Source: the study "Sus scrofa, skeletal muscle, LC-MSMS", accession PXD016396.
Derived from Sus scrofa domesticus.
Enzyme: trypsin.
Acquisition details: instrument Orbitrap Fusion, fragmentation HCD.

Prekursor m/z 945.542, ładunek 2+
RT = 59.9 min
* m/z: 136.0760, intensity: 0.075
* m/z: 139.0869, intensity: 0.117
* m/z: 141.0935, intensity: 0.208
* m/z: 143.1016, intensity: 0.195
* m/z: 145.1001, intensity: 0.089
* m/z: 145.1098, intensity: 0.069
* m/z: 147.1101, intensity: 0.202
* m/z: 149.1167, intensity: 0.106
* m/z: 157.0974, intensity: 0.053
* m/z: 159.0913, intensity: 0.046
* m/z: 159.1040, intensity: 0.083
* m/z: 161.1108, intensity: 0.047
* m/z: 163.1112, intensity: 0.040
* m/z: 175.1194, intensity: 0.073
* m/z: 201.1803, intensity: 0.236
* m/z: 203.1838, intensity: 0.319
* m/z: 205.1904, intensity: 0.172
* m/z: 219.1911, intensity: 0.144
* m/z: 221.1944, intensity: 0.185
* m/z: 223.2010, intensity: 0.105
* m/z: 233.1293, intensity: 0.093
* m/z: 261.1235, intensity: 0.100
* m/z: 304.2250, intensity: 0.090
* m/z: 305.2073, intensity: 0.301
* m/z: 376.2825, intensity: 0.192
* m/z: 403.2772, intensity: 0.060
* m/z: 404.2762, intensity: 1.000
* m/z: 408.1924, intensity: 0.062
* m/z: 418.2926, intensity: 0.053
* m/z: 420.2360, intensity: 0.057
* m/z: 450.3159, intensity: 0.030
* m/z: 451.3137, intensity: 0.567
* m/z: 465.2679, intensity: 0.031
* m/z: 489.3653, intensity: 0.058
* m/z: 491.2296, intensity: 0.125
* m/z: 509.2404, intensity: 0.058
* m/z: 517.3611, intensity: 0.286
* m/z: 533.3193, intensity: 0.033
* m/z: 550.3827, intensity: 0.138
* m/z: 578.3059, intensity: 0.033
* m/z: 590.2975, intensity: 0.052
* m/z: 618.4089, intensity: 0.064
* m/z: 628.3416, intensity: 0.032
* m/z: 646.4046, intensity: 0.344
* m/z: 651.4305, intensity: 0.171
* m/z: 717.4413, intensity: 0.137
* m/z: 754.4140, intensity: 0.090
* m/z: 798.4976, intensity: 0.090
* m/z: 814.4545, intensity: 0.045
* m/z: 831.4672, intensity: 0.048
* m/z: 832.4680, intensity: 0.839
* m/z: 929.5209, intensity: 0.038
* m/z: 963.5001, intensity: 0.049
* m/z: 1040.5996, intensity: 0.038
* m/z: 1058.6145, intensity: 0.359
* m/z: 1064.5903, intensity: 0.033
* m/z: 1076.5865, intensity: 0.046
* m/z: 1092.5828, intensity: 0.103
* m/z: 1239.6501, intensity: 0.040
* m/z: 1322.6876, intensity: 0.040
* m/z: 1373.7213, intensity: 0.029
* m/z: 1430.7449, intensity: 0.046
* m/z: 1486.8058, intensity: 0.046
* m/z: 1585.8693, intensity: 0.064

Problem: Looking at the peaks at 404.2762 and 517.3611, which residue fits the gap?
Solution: Observed difference: 113.0849. Matching residue: leucine or isoleucine (L/I). Residue mass: 113.0841.

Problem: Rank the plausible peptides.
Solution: (itraq8)-VLEADPYFTVK(itraq8) (firm)

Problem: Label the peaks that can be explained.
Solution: 136.08 [imm. Y]; 233.13 [internal PY-CO]; 261.12 [internal PY]; 376.28 [a1]; 404.28 [b1]; 408.19 [internal PYF]; 451.31 [y1]; 489.37 [a2]; 509.24 [internal PYFT]; 517.36 [b2]; 550.38 [y2]; 618.41 [a3]; 646.40 [b3]; 651.43 [y3]; 717.44 [b4]; 798.50 [y4]; 814.45 [b5-H2O]; 832.47 [b5]; 929.52 [b6]; 1040.60 [y6-H2O]; 1058.61 [y6]; 1064.59 [a7]; 1092.58 [b7]; 1239.65 [b8]; 1322.69 [b9-H2O]; 1373.72 [y9]; 1486.81 [y10]